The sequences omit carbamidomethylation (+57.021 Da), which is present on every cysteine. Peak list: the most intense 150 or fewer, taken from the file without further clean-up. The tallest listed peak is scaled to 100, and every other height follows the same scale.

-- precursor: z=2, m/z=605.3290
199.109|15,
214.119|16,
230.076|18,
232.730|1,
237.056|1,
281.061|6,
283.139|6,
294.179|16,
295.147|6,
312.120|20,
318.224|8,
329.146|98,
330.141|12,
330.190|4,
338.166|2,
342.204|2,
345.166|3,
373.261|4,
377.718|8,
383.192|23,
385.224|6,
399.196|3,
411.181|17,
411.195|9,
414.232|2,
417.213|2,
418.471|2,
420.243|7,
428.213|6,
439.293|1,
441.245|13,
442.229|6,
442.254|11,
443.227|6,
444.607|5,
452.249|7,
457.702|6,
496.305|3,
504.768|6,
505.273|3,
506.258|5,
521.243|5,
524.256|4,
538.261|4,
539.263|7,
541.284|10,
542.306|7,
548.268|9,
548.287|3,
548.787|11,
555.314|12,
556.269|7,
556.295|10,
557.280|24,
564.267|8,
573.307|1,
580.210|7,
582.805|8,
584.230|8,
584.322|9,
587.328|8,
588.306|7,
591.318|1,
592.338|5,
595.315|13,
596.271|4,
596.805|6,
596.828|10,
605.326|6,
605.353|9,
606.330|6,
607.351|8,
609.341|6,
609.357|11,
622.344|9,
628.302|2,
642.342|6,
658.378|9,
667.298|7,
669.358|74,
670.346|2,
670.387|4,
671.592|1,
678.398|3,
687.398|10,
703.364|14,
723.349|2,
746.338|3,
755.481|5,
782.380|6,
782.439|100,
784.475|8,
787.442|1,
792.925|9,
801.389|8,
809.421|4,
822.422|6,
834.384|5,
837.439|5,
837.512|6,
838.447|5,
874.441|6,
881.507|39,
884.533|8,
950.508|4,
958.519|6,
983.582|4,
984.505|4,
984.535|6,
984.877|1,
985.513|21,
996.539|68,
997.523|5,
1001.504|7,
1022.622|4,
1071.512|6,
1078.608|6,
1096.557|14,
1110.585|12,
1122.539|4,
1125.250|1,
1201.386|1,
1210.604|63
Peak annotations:
| m/z | ion |
|---|---|
| 294.18 | y2 |
| 441.25 | y3 |
| 556.27 | y4 |
| 669.36 | y5 |
| 782.44 | y6 |
| 881.51 | y7 |
| 996.54 | y8 |
| 1110.59 | y9 |
| 214.12 | b2 |
| 329.15 | b3 |
| 428.21 | b4 |
| 538.26 | y4-H2O |
| 312.12 | b3-NH3 |
| 411.18 | b4-NH3 |
| 596.81 | precursor-NH3(2+) |
| 605.33 | precursor(2+) |
| 230.08 | ND internal |
| 442.23 | NDVL internal |
Peptide: VNDVLIDFFK
Confidence: 99%
Mods: none; Chemical formula: C58H88N12O16; Theoretical neutral mass: 1208.6441 Da; Explained intensity: 42%; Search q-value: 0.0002; Observed mass: 1208.643 Da

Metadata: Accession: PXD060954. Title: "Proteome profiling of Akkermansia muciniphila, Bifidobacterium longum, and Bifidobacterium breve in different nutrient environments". Species of origin: Akkermansia muciniphila ATCC BAA-835. Recorded for this sample: strain: ATCC BAA-835; treatment: monoculture; medium: BHI base medium; material: cell pellet; time: 24 h. The proteins had been digested by trypsin. Instrument used: timsTOF Pro.